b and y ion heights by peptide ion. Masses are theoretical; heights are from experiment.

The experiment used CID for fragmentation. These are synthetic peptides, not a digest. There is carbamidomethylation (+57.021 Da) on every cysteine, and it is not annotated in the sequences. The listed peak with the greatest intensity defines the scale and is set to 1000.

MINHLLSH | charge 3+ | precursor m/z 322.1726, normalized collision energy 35
```
122.058  2 y2^2
156.077  234 y1
235.142  72 y4^2
243.109  47 y2
245.132  80 b2
248.620  30 b4^2
303.672  246 y5^2
305.163  92 b5^2
356.193  132 y3
359.175  7 b3
360.693  572 y6^2
417.235  1000 y7^2
469.277  71 y4
496.234  43 b4
606.336  9 y5
609.318  1 b5
722.402  2 b6
```

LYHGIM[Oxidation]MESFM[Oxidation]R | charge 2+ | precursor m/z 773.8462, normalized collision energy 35
```
277.155  6 b2
322.154  17 y2
366.181  5 b6^2
414.214  294 b3
469.223  35 y3
471.235  113 b4
482.190  13 y7^2
496.222  6 b8^2
538.732  10 y8^2
539.738  10 b9^2
556.255  199 y4
567.243  29 y9^2
584.319  201 b5
613.273  18 b10^2
635.773  1000 y10^2
685.297  198 y5
717.304  186 y11^2
731.354  324 b6
816.338  86 y6
862.395  57 b7
963.373  227 y7
991.438  133 b8
1076.457  63 y8
1078.470  28 b9
1133.479  391 y9
1225.538  22 b10
1270.538  65 y10
1372.573  32 b11
1433.601  1 y11
```

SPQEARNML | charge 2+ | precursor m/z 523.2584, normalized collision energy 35
```
185.092  62 b2
263.142  77 y2
267.147  2 y4^2
313.151  38 b3
335.169  9 b6^2
367.187  13 y6^2
377.185  41 y3
392.191  276 b7^2
431.216  372 y7^2
442.193  209 b4
457.711  1000 b8^2
479.742  629 y8^2
533.286  166 y4
604.324  392 y5
669.331  154 b6
733.366  398 y6
783.374  185 b7
861.425  283 y7
914.415  124 b8
```

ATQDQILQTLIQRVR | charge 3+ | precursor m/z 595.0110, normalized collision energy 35
```
173.092  18 b2
175.119  9 y1
274.187  9 y2
279.677  11 y4^2
301.151  12 b3
336.219  45 y5^2
392.761  28 y6^2
416.178  54 b4
430.288  18 y3
443.285  59 y7^2
507.314  147 y8^2
544.236  43 b5
558.347  29 y4
563.856  429 y9^2
620.398  263 y10^2
657.320  53 b6
671.431  10 y5
684.428  167 y11^2
741.941  1000 y12^2
755.423  35 b13^2
770.404  45 b7
804.957  44 b14^2
805.970  728 y13^2
856.494  23 y14^2
885.563  3 y7
898.463  9 b8
999.511  7 b9
1013.621  4 y8
1112.595  4 b10
1225.679  1 b11
```

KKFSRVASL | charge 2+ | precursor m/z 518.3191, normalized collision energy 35
```
219.134  51 y2
246.152  7 b4^2
257.197  68 b2
273.174  10 y5^2
290.171  17 y3
324.203  5 b5^2
389.239  42 y4
390.224  23 y7^2
404.266  107 b3
409.256  165 b7^2
452.772  360 b8^2
454.272  785 y8^2
491.298  57 b4
545.341  37 y5
632.373  151 y6
647.399  69 b5
746.467  28 b6
779.441  1000 y7
817.504  51 b7
904.536  111 b8
907.536  610 y8
```